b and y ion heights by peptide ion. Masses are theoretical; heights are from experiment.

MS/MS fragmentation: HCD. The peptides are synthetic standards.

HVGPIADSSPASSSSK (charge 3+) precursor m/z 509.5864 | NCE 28
<peaks>
- 147.113 <93> = y1
- 234.145 <25> = y2
- 237.135 <82> = b2
- 288.169 <82> = b6++
- 294.156 <43> = b3
- 321.177 <22> = y3
- 332.169 <709> = y7++
- 345.682 <81> = b7++
- 375.685 <70> = y8++
- 389.198 <37> = b8++
- 391.209 <63> = b4
- 408.209 <34> = y4
- 481.241 <35> = b10++
- 495.241 <128> = y5
- 504.293 <425> = b5
- 566.278 <156> = y6
- 575.330 <204> = b6
- 663.331 <1000> = y7
- 690.357 <224> = b7
- 750.363 <150> = y8
- 777.389 <77> = b8
- 837.395 <117> = y9
- 864.421 <115> = b9
- 952.422 <53> = y10
</peaks>

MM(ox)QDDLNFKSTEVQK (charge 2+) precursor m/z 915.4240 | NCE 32
<peaks>
- 147.113 <312> = y1
- 275.171 <599> = y2
- 279.083 <766> = b2
- 374.240 <507> = y3
- 407.142 <233> = b3
- 503.282 <234> = y4
- 522.169 <272> = b4
- 604.330 <250> = y5
- 637.196 <374> = b5
- 654.843 <129> = y11++
- 691.362 <1000> = y6
- 712.357 <52> = y12++
- 750.280 <128> = b6
- 776.386 <342> = y13++
- 819.457 <410> = y7
- 849.904 <348> = y14++
- 864.323 <125> = b7
- 966.525 <433> = y8
- 1011.391 <181> = b8
- 1080.568 <620> = y9
- 1193.652 <358> = y10
- 1308.679 <333> = y11
- 1423.706 <234> = y12
- 1456.608 <41> = b12
- 1551.765 <182> = y13
- 1555.677 <111> = b13
</peaks>

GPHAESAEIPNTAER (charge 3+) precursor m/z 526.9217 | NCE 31
<peaks>
- 155.081 <32> = b2
- 175.119 <78> = y1
- 292.140 <20> = b3
- 304.162 <20> = y2
- 325.648 <32> = b7++
- 344.175 <642> = y6++
- 363.178 <37> = b4
- 375.199 <42> = y3
- 390.170 <70> = b8++
- 400.717 <34> = y7++
- 446.712 <15> = b9++
- 476.246 <128> = y4
- 492.220 <50> = b5
- 495.238 <16> = b10++
- 552.259 <14> = b11++
- 579.252 <36> = b6
- 590.289 <213> = y5
- 644.312 <19> = y12++
- 650.289 <127> = b7
- 687.342 <1000> = y6
- 779.332 <665> = b8
- 800.426 <38> = y7
- 892.416 <214> = b9
</peaks>

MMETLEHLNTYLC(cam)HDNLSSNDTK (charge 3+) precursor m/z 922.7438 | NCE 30
<peaks>
- 147.113 <276> = y1
- 248.160 <1000> = y2
- 263.088 <466> = b2
- 363.187 <31> = y3
- 392.131 <290> = b3
- 477.230 <69> = y4
- 493.179 <177> = b4
- 564.262 <231> = y5
- 565.757 <359> = y10++
- 600.773 <64> = b10++
- 645.773 <111> = y11++
- 651.294 <392> = y6
- 702.315 <116> = y12++
- 735.305 <36> = b6
- 764.378 <141> = y7
- 783.846 <67> = y13++
- 872.364 <273> = b7
- 878.421 <391> = y8
- 891.392 <200> = y15++
- 944.905 <45> = b15++
- 947.934 <264> = y16++
- 985.448 <236> = b8
- 993.448 <500> = y9
- 1001.926 <139> = b16++
- 1016.463 <553> = y17++
- 1058.469 <149> = b17++
- 1080.984 <320> = y18++
- 1099.491 <132> = b9
- 1130.507 <342> = y10
- 1137.526 <168> = y19++
- 1188.050 <195> = y20++
- 1200.539 <126> = b10
- 1252.572 <255> = y21++
- 1260.035 <237> = b21++
- 1290.538 <242> = y11
- 1363.602 <66> = b11
- 1403.622 <141> = y12
- 1476.686 <125> = b12
</peaks>

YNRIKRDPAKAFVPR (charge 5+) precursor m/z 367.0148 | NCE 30
<peaks>
- 136.589 <73> = y2++
- 175.119 <312> = y1
- 186.124 <12> = y3++
- 217.611 <8> = b3++
- 259.658 <7> = y4++
- 272.172 <1000> = y2
- 277.836 <12> = b6+++
- 278.114 <6> = b2
- 295.176 <6> = y5++
- 295.848 <3> = y8+++
- 316.179 <379> = b7+++
- 334.191 <2> = y9+++
- 338.200 <2> = b5++
- 348.530 <2> = b8+++
- 371.240 <110> = y3
- 394.742 <11> = y7++
- 414.907 <19> = b10+++
- 416.251 <10> = b6++
- 428.923 <3> = y11+++
- 434.215 <7> = b3
- 438.586 <46> = b11+++
- 443.269 <64> = y8++
- 466.617 <4> = y12+++
- 473.764 <75> = b7++
- 487.609 <30> = b12+++
- 518.309 <76> = y4
- 547.299 <5> = b4
- 557.809 <30> = b9++
- 589.346 <58> = y5
- 621.857 <46> = b10++
- 657.375 <29> = b11++
- 717.441 <19> = y6
- 730.910 <3> = b12++
- 788.478 <12> = y7
- 946.522 <1> = b7
</peaks>

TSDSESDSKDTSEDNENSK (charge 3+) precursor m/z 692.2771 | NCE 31
<peaks>
- 189.087 <622> = b2
- 304.114 <186> = b3
- 591.273 <183> = y5
- 677.292 <239> = y12++
- 706.300 <202> = y6
- 734.805 <323> = y13++
- 778.321 <671> = y14++
- 835.343 <275> = y7
- 842.843 <380> = y15++
- 886.359 <1000> = y16++
- 922.375 <202> = y8
- 943.872 <927> = y17++
- 987.388 <459> = y18++
- 1138.449 <213> = y10
</peaks>

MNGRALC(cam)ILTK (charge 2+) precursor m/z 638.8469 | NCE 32
<peaks>
- 147.113 <551> = y1
- 246.091 <38> = b2
- 248.160 <1000> = y2
- 361.245 <317> = y3
- 402.186 <331> = b7++
- 458.728 <251> = b8++
- 474.329 <64> = y4
- 515.270 <52> = b9++
- 516.305 <28> = y9++
- 530.250 <24> = b5
- 565.794 <194> = b10++
- 573.327 <72> = y10++
- 634.359 <82> = y5
- 643.334 <140> = b6
- 747.443 <40> = y6
- 803.365 <519> = b7
- 818.480 <59> = y7
- 916.449 <852> = b8
- 1029.533 <891> = b9
- 1031.603 <36> = y9
- 1130.581 <291> = b10
- 1145.646 <52> = y10
</peaks>

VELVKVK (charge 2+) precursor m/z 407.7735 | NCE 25
<peaks>
- 147.113 <50> = y1
- 229.118 <575> = b2
- 246.181 <48> = y2
- 293.718 <43> = y5++
- 342.202 <80> = b3
- 358.239 <59> = y6++
- 374.276 <116> = y3
- 441.271 <16> = b4
- 473.345 <220> = y4
- 569.366 <43> = b5
- 586.429 <1000> = y5
- 668.434 <21> = b6
- 715.471 <478> = y6
</peaks>

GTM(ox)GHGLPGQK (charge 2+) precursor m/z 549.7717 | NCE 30
<peaks>
- 147.113 <406> = y1
- 159.076 <39> = b2
- 332.193 <45> = y3
- 368.709 <60> = y7++
- 397.219 <50> = y8++
- 429.246 <1000> = y4
- 470.737 <409> = y9++
- 521.261 <50> = y10++
- 557.214 <78> = b6
- 599.351 <389> = y6
- 670.298 <522> = b7
- 736.410 <160> = y7
- 793.432 <242> = y8
- 952.431 <174> = b10
</peaks>